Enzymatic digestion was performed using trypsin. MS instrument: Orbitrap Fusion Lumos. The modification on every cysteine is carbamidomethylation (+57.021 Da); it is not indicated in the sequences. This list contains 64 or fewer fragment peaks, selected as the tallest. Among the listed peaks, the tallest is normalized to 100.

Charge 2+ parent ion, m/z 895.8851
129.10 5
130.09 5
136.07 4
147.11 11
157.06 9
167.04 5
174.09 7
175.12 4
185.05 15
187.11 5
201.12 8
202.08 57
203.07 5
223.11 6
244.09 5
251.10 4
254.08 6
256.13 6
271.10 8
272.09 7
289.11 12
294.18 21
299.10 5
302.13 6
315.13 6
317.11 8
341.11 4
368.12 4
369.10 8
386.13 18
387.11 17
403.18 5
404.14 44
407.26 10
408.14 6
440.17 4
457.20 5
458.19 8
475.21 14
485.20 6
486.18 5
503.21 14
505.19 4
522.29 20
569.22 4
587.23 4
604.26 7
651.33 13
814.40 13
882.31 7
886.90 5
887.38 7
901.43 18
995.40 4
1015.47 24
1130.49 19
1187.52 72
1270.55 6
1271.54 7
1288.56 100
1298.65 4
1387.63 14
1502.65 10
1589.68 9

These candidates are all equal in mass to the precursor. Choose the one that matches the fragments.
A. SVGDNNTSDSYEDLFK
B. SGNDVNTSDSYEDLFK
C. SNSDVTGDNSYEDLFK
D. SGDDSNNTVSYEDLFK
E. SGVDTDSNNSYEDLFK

Which one? C, SNSDVTGDNSYEDLFK. Matched b and y ion counts: 8 for A, 7 for B, 19 for C, 7 for D and 8 for E.

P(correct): 99%
Peak identities: 1288.56: y11; 1187.52: y10; 202.08: b2; 404.14: b4; 1015.47: y8; 294.18: y2; 522.29: y4; 1130.49: y9; 386.13: b4-H2O; 901.43: y7; 387.11: b4-NH3; 185.05: b2-NH3; 475.21: a5; 1387.63: y12; 503.21: b5; 651.33: y5; 814.40: y6; 289.11: b3; 147.11: y1; 407.26: y3; 1502.65: y13; 1589.68: y14; 271.10: b3-H2O; 317.11: internal NSD; 201.12: internal VT; 1271.54: y11-NH3; 887.38: parent-NH3++; 272.09: b3-NH3; 604.26: b6; 174.09: a2; 302.13: internal SDV; 1270.55: y11-H2O; 223.11: internal SY-CO; 485.20: b5-H2O; 408.14: internal YED; 203.07: internal SD; 486.18: b5-NH3; 130.09: y1-NH3; 129.10: y1-H2O; 403.18: internal SDVT; 299.10: internal NSD-H2O; 251.10: internal SY; 136.07: imm. Y; 587.23: b6-NH3